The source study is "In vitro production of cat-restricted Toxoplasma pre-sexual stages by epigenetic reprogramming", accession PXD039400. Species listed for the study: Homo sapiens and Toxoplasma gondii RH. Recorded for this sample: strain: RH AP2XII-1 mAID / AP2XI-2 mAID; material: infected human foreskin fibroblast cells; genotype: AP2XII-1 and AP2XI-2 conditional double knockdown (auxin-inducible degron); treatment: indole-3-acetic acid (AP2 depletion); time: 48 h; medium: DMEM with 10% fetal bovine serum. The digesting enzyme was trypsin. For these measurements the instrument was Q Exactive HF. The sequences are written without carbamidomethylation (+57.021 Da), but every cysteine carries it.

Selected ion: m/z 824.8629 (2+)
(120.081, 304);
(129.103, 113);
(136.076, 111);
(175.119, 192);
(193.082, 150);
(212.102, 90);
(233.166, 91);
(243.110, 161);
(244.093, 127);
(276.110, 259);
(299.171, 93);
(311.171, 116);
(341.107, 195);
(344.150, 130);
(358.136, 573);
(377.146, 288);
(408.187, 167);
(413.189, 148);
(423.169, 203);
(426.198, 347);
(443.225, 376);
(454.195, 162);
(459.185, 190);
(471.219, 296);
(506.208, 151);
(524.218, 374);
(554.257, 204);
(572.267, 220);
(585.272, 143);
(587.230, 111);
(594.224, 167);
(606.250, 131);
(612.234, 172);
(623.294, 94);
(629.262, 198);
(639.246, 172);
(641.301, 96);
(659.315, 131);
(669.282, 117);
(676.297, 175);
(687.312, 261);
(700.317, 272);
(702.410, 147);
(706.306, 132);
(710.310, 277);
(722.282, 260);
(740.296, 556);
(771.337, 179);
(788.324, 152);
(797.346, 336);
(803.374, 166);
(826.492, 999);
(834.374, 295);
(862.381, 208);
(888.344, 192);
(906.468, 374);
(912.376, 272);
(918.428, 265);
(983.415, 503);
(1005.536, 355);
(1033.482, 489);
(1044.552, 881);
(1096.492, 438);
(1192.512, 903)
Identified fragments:
b4: 358.136
a5: 443.225
int(FTM[+15.9949]Q): 524.218
y7-H2O: 797.346
imm F: 120.081
b5: 471.219
b6: 572.267
b6-H2O: 554.257
int(M[+15.9949]QF): 423.169
b4-NH3: 341.107
b5-NH3: 454.195
b3: 243.110
y2: 193.082
b7-H2O: 669.282
Candidates:
#1 GGQDITDFTM[+15.9949]QFVSS, probability 0.90
Modifications: oxidation on M10
Chemical formula: C70H105N17O27S
Theoretical neutral mass: 1647.7087 Da
Mass error: +1.6 ppm
Explained intensity: 22%
Order taken from the database: G1-Q3, D7-V13